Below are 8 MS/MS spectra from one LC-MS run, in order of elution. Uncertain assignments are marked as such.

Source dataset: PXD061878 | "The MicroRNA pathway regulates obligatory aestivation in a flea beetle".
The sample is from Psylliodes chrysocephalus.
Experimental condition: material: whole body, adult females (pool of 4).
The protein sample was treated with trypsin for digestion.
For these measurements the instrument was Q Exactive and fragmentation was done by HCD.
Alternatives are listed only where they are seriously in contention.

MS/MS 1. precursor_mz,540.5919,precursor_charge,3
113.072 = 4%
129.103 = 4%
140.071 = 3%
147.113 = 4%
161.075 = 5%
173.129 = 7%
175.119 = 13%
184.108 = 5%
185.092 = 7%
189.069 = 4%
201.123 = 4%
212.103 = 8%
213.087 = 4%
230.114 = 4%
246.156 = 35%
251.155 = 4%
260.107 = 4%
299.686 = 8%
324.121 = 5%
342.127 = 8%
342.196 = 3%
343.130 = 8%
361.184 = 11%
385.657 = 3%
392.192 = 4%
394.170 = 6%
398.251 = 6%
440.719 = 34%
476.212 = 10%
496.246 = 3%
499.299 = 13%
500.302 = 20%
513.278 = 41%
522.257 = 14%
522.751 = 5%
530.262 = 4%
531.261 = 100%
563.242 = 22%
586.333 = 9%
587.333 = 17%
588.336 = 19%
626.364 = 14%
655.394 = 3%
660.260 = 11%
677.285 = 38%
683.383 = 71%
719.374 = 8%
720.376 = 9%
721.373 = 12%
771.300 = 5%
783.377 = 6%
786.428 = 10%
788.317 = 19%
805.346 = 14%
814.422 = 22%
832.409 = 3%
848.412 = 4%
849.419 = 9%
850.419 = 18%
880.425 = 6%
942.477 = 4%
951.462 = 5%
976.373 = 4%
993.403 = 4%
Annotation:
- 683.383: b6
- 513.278: b4
- 677.285: y6
- 246.156: y2
- 563.242: y5
- 814.422: b7
- 788.317: y7-NH3
- 805.346: y7
- 626.364: b5
- 175.119: y1
- 361.184: y3
- 660.260: y6-NH3
- 476.212: y4
- 786.428: a7
- 394.170: y7-H2O 2+
- 398.251: b3
- 161.075: int(GM-CO)
- 189.069: int(GM)
- 993.403: y9
- 942.477: b8
- 260.107: int(MQ)
- 976.373: y9-NH3
- 342.196: b6 2+
- 496.246: b4-NH3
Likeliest peptide: RLQDIGMQNSDDAR as its M+1 isotope [0.99]
Chemical formula: C63H107N23O25S
Bonds covered: 11 of 13

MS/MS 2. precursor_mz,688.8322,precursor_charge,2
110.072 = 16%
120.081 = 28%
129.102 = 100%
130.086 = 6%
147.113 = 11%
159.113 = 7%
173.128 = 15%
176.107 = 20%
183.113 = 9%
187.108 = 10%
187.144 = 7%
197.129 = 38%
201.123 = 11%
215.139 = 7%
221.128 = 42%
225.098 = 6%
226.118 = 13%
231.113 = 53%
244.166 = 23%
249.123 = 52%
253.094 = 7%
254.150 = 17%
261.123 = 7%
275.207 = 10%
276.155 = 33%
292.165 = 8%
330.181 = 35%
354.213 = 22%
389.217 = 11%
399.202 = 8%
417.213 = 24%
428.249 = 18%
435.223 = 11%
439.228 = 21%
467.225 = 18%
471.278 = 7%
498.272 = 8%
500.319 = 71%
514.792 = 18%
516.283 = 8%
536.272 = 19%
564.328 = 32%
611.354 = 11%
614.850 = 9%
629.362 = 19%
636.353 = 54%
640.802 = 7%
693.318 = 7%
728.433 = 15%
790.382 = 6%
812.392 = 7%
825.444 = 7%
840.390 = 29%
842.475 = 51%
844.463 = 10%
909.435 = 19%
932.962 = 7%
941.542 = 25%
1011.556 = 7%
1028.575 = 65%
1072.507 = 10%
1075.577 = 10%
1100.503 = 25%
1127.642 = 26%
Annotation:
- 197.129: b2-H2O
- 276.155: y2
- 840.390: b7
- 120.081: imm. F
- 1100.503: b9
- 439.228: a4
- 536.272: y4
- 909.435: y7
- 467.225: b4
- 110.072: imm. H
- 1072.507: a9
- 693.318: b6
- 812.392: a7
- 215.139: b2
- 187.144: a2
Likeliest peptide: ITDHPEFPYKE as its M+1 isotope [0.99]
Chemical formula: C64H90N14O20
Bonds covered: 5 of 10

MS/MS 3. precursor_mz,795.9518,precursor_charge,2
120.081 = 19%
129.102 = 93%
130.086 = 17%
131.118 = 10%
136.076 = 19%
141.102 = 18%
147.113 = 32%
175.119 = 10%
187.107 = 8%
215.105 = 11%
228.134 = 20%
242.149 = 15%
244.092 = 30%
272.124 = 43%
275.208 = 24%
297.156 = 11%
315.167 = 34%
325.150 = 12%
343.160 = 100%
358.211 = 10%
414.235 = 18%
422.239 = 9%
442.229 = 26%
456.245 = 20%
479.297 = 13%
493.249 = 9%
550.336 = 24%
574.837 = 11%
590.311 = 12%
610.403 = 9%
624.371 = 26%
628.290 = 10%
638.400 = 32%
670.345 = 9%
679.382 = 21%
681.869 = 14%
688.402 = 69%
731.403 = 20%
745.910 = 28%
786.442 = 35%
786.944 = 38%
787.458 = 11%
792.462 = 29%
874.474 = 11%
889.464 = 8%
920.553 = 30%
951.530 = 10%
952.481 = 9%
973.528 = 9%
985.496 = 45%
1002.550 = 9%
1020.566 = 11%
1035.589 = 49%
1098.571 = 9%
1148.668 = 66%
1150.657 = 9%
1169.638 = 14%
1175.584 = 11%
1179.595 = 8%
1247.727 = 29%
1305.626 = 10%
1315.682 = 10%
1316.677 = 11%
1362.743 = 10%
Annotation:
- 343.160: b4
- 129.102: y1-H2O
- 688.402: y13 2+
- 1148.668: y10
- 1035.589: y9
- 272.124: b3
- 786.944: p-NH3 2+
- 786.442: p-H2O 2+
- 315.167: a4
- 147.113: y1
- 920.553: y8
- 244.092: int(DGA)
- 792.462: y7
- 1247.727: y11
- 745.910: y14 2+
- 624.371: y11 2+
- 442.229: b5
- 550.336: y5
- 275.208: y2
- 679.382: y6
- 228.134: int(GAV)
- 120.081: imm. F
- 414.235: a5
- 130.086: y1-NH3
- 479.297: y4
- 325.150: b4-H2O
- 215.105: b2
- 574.837: y10 2+
- 1316.677: b13 M+1
- 1315.682: b13
- 670.345: b7
- 187.107: a2
Likeliest peptide: VDGAVLDKLEAGFKK as its M+1 isotope [0.99]
Chemical formula: C72H120N18O22
Bonds covered: 13 of 14

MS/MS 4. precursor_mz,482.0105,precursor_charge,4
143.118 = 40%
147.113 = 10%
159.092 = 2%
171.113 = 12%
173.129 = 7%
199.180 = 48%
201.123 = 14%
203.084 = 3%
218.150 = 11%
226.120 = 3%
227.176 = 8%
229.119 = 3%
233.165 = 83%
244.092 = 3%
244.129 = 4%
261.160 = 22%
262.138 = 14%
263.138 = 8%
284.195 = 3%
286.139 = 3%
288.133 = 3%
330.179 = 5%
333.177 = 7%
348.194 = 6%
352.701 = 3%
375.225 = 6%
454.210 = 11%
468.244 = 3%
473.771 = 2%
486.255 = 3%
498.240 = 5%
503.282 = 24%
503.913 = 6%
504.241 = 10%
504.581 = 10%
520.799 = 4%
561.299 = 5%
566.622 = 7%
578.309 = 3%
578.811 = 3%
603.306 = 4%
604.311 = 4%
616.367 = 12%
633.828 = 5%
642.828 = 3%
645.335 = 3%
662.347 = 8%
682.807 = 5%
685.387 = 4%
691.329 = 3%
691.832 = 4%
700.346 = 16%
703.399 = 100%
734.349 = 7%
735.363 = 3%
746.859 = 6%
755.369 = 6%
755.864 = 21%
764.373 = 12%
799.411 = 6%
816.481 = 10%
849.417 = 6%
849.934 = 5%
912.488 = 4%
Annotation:
- 199.180: a2
- 755.864: y12-NH3 2+
- 700.346: y11 2+
- 262.138: y2
- 764.373: y12 2+
- 147.113: y1
- 227.176: b2
- 662.347: y5
- 566.622: y14 3+
- 799.411: y6
- 375.225: y3
- 849.417: y14 2+
- 755.369: y12-H2O 2+
- 561.299: y4
- 633.828: y10-H2O 2+
- 912.488: y7
- 691.832: y11-NH3 2+
- 604.311: y15 3+
- 520.799: y8 2+
- 244.129: y2-H2O
- 691.329: y11-H2O 2+
- 578.811: y9 2+ M+1
- 642.828: y10 2+
- 578.309: y9 2+
- 486.255: int(EDKL)
- 645.335: y5-NH3
- 284.195: b3
- 159.092: imm. W
Likeliest peptide: LIGLQDEDKLHTWIDK as its M+1 isotope [0.99]
Chemical formula: C87H138N22O27
Bonds covered: 15 of 15

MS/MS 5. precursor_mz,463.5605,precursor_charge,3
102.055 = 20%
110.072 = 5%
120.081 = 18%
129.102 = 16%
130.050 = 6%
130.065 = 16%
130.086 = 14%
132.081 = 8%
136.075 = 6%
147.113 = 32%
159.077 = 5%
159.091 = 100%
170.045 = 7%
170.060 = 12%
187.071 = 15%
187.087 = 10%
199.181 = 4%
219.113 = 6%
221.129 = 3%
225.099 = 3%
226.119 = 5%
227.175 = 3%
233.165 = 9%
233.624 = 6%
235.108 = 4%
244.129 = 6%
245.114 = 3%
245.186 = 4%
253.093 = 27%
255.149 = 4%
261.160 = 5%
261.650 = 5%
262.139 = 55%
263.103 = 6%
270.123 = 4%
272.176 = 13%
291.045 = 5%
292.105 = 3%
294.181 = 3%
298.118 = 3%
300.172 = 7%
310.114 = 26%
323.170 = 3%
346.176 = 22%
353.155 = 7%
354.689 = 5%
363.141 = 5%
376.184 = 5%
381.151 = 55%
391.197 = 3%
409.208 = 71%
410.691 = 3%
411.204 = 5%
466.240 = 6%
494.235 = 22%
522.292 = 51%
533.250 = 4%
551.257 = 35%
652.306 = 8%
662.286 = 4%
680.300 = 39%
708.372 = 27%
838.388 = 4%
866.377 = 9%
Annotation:
- 159.091: imm. W
- 409.208: y3
- 381.151: b4
- 262.139: y2
- 522.292: y4
- 680.300: b7
- 551.257: b6
- 147.113: y1
- 708.372: y5
- 253.093: b2
- 310.114: b3
- 346.176: y5-NH3 2+
- 494.235: b5
- 102.055: imm. E
- 120.081: imm. F
- 129.102: y1-H2O
- 187.071: int(GE)
- 130.086: y1-NH3
- 272.176: int(WL-CO)
- 866.377: b8
- 233.165: int(LF-CO)
- 652.306: a7
- 300.172: int(WL)
- 353.155: a4
- 466.240: a5
- 263.103: int(FD)
- 244.129: y2-H2O
- 110.072: imm. H
- 159.077: int(GE-CO)
- 261.160: int(LF)
- 376.184: int(LFD)
- 354.689: y5 2+
- 363.141: b4-H2O
- 261.650: y4 2+
- 533.250: b6-H2O
- 838.388: a8
- 662.286: b7-H2O
- 235.108: int(FD-CO)
- 292.105: b3-H2O
- 391.197: y3-H2O
- 245.114: y2-NH3
- 225.099: a2
Likeliest peptide: DHGALGEWLFDK as its M+1 isotope [0.99]
Chemical formula: C64H90N16O19
Bonds covered: 10 of 11

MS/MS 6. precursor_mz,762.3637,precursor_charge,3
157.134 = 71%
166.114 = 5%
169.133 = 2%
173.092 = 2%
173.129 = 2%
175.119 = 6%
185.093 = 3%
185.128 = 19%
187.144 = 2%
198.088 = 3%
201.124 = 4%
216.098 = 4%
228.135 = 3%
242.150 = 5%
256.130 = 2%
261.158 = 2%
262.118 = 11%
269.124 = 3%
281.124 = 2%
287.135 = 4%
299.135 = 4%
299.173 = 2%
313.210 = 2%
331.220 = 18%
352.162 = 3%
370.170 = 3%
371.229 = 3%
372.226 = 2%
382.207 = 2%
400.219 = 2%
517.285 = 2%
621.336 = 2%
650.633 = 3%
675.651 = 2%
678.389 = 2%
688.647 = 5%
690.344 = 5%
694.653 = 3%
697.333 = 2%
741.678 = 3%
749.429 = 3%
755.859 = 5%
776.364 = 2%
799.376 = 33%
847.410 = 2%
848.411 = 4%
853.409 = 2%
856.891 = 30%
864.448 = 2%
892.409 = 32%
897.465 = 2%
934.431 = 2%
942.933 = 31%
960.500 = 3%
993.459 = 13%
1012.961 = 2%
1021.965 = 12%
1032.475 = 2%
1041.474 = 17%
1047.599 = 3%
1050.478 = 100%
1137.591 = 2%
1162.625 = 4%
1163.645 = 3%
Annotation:
- 1050.478: y19 2+
- 157.134: a2
- 799.376: y13 2+
- 892.409: y15 2+
- 942.933: y16 2+
- 856.891: y14 2+
- 185.128: b2
- 331.220: y2
- 1041.474: y19-H2O 2+
- 993.459: y17 2+
- 1021.965: y18 2+
- 175.119: y1
- 166.114: y2 2+
- 755.859: y12 2+
- 242.150: b3
- 690.344: y11 2+
- 216.098: int(GGT)
- 848.411: y7-NH3 M+1
- 228.135: int(IGG)
- 198.088: int(GGT-H2O)
- 847.410: y7-NH3
- 372.226: a5
- 776.364: y6-NH3
- 313.210: y2-H2O
- 517.285: y4
- 173.092: int(TA)
- 299.173: b4
- 400.219: b5
- 1012.961: y18-H2O 2+
- 382.207: b5-H2O
Likeliest peptide: AIGGTTADSMC(cam)EILAFEADRR as its M+1 isotope [0.99]
Chemical formula: C94H154N28O34S2
Bonds covered: 12 of 20

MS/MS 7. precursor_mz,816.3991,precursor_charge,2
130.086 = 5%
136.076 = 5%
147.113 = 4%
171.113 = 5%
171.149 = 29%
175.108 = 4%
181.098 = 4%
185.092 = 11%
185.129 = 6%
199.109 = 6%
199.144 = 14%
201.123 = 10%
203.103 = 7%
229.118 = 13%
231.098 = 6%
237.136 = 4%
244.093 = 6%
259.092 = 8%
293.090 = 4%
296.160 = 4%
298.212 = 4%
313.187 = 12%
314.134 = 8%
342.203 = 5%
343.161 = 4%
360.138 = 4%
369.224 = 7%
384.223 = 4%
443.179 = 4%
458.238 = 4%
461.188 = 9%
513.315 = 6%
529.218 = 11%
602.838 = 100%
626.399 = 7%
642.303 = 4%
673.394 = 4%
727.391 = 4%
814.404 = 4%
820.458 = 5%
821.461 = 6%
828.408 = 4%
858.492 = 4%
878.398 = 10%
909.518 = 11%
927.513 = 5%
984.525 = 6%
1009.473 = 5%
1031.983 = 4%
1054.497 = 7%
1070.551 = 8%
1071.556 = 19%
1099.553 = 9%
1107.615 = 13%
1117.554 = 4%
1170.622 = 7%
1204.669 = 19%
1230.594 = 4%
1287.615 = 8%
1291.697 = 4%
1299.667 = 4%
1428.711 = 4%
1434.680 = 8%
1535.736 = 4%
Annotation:
- 1071.556: y9 M+1
- 185.092: b2-H2O
- 461.188: b4
- 1070.551: y9
- 314.134: b3-H2O
- 203.103: b2
- 821.461: y7 M+1
- 820.458: y7
- 130.086: y1-NH3
- 136.076: imm. Y
- 175.108: a2
- 443.179: b4-H2O
- 147.113: y1
- 673.394: y6
Likeliest peptide: TTEEVSYFANDILK as its M+2 isotope [0.65] or TTEEVSYFAN(deam)DILK as its M+1 isotope [0.15] or none of these [0.20]

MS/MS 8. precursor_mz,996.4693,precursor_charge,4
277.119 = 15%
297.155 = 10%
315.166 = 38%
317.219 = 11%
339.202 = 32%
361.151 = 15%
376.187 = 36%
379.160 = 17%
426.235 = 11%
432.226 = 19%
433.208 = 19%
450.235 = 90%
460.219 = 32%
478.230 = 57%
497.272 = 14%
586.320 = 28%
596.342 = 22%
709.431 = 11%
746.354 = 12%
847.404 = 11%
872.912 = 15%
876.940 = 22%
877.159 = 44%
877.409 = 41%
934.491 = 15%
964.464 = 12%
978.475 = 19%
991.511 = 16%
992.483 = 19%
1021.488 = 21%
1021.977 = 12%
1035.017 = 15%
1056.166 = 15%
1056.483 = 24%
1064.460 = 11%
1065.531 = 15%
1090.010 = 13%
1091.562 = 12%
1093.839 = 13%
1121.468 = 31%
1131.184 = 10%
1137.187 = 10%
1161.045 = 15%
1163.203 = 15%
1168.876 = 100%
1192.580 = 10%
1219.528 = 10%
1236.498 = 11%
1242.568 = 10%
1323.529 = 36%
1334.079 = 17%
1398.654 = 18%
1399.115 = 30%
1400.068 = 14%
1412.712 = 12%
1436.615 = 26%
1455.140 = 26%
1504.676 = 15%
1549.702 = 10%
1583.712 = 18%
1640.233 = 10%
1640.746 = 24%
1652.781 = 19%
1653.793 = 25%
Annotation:
- 1168.876: y34 3+
- 450.235: a5
- 478.230: b5
- 315.166: b4
- 1323.529: y13
- 460.219: b5-H2O
- 339.202: int(PQL)
- 1121.468: y11
- 586.320: y6
- 1455.140: y28 2+
- 1436.615: y14
- 1640.746: y32 2+ M+1
- 596.342: int(PQLSAV)
- 1021.488: y20 2+
- 992.483: b30 3+
- 1583.712: y31 2+
- 1334.079: y26 2+
- 1056.166: y31 3+
- 1504.676: y29 2+
- 1161.045: y23 2+
- 497.272: int(PQLSA)
- 1090.010: y21 2+
- 1093.839: y32 3+
- 746.354: y7
- 317.219: y3
- 426.235: int(PQLS)
- 1064.460: y10
- 1236.498: y12
- 847.404: y8
- 297.155: b4-H2O
- 1549.702: y15
- 1640.233: y32 2+
Likeliest peptide: TGVGYPQLSAVIEC(cam)ADAAHGLQGHIISDGGC(cam)TC(cam)PGDVAK as its M+1 isotope [0.98]
Chemical formula: C167H265N49O58S3
Bonds covered: 21 of 38